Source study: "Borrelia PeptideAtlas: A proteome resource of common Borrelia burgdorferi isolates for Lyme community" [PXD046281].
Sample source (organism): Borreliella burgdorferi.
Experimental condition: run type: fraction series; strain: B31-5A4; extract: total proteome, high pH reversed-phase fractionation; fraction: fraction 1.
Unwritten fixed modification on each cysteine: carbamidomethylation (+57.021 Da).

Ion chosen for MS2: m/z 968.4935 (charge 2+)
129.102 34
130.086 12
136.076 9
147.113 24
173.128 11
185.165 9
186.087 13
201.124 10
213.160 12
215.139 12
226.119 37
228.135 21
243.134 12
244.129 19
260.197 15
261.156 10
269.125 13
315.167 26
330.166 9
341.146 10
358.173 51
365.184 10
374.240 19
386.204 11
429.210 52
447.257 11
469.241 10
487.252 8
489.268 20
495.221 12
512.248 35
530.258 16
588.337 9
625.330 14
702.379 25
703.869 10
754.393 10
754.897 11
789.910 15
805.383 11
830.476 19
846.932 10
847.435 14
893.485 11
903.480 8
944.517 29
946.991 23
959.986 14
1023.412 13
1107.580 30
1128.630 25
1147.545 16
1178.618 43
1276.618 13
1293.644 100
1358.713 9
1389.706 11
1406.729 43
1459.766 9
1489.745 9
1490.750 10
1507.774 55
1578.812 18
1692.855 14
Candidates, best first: {"[Acetyl]-SLN[Deamidated]ATIDAYNKNVDNIK": "probable, 90%"}
Mods: acetylation on the N-terminus and deamidation on N3; Theoretical neutral mass: 1934.9585 Da; Matched intensity: 52%; Bonds covered: 15 of 16; Observed mass: 1934.972 Da
Identified fragments: 1293.64 [y11] | 1507.77 [y13] | 1178.62 [y10] | 1406.73 [y12] | 129.10 [y1-H2O] | 1107.58 [y9] | 944.52 [y8] | 702.38 [y6] | 147.11 [y1] | 228.14 [NI internal] | 489.27 [y4] | 374.24 [y3] | 830.48 [y7] | 1578.81 [y14] | 260.20 [y2] | 789.91 [y14++] | 1276.62 [y11-NH3] | 130.09 [y1-NH3] | 215.14 [a2] | 243.13 [b2] | 754.90 [y13++ iso1] | 1389.71 [y12-NH3] | 703.87 [y12++] | 754.39 [y13++] | 1490.75 [y13-NH3] | 330.17 [a3] | 136.08 [Y immonium] | 588.34 [y5]